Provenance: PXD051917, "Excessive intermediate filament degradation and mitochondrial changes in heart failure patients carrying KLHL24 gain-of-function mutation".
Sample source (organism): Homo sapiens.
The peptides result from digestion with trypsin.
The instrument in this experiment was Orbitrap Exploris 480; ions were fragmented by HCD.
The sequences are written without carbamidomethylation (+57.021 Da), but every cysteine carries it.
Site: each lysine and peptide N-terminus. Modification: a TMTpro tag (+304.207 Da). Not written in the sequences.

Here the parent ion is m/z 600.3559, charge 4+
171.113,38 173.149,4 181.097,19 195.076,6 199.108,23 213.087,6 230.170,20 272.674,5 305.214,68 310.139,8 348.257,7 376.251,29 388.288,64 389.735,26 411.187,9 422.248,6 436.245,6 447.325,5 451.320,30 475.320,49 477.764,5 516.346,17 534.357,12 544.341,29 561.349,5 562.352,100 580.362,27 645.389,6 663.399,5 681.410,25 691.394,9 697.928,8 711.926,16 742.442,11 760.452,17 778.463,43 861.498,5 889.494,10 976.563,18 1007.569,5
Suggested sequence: AVSPTETKPTPTEK, confident, 99%
Formula: C88[13C]21H183N19[15N]6O33; Backbone bonds with an ion: 10 of 13; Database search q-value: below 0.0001; Neutral mass: 2397.394 Da; Order not fixed by the main ion series: P4-T5, T7-K8, P9-T10
Explained peaks: 562.352 b3; 305.214 whole tag; 475.320 b2; 778.463 y4; 171.113 internal PT-CO; 451.320 y1; 376.251 b1; 544.341 b3-H2O; 580.362 y2; 389.735 y4 2+; 681.410 y3; 199.108 internal PT; 181.097 internal PT-H2O; 976.563 y6; 760.452 b5; 711.926 b8 2+; 534.357 a3; 742.442 b5-H2O; 889.494 b6; 348.257 a1; 663.399 y3-H2O; 447.325 a2; 861.498 y5-H2O